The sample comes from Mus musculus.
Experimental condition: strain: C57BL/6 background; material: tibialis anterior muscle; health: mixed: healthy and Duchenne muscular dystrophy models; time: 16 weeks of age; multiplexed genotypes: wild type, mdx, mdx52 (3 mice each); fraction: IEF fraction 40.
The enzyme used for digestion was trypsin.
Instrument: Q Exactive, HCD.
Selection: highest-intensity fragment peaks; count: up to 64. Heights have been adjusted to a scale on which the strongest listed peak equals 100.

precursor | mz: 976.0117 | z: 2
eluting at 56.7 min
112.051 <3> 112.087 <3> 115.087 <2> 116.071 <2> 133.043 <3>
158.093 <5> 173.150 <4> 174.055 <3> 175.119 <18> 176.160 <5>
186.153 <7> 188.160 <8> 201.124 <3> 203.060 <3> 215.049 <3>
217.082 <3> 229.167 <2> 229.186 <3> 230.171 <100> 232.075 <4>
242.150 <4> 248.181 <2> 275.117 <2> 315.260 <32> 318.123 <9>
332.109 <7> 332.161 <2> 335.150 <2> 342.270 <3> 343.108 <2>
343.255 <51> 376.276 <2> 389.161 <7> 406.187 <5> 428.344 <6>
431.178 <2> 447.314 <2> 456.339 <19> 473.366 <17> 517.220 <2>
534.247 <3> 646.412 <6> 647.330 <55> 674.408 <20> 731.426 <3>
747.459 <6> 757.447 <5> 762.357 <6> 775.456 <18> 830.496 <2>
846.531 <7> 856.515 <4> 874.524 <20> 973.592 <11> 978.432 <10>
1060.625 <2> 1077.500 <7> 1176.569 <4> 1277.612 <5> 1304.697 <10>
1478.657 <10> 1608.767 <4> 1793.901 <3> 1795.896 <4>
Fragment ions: 175.119 y1 +R | 335.150 y2 +C[Carbamidomethyl] | 406.187 y3 +A | 534.247 y4 +Q | 647.330 y5 +I | 762.357 y6 +D | 978.432 y8 +SE | 1077.500 y9 +V | 1176.569 y10 +V | 1277.612 y11 +T | 1608.767 y13 +LW[Dioxidation] | 343.255 b1 +[TMT6plex]-L | 456.339 b2 +L | 674.408 b3 +W[Dioxidation] | 775.456 b4 +T | 874.524 b5 +V | 973.592 b6 +V | 1060.625 b7 +S | 1304.697 b9 +ED | 158.093 y1-NH3 | 318.123 y2-NH3 | 389.161 y3-NH3 | 517.220 y4-NH3 | 1478.657 y12-NH3 | 757.447 b4-H2O | 856.515 b5-H2O | 315.260 a1 | 428.344 a2 | 646.412 a3 | 747.459 a4 | 846.531 a5 | 201.124 internal TV | 217.082 internal SE | 232.075 internal AC[Carbamidomethyl] | 242.150 internal IQ | 332.109 internal SED | 332.161 internal LW[Dioxidation] | 431.178 internal VSED | 112.087 immonium R-NH3 | 133.043 immonium C(cam) | 230.171 whole tag
Interpretation: [TMT6plex]-LLW[Dioxidation]TVVSEDIQAC[Carbamidomethyl]R
Certainty: 0.90
Alternative assignments: none
Molecular formula: C82[13C]4H140N21[15N]O27S
Calculated monoisotopic mass: 1950.0084 Da
Precursor mass error: +0.3 ppm
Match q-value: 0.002
Taxon: Mus musculus
Observed mass: 1950.009 Da
Order not shown by the fragments: none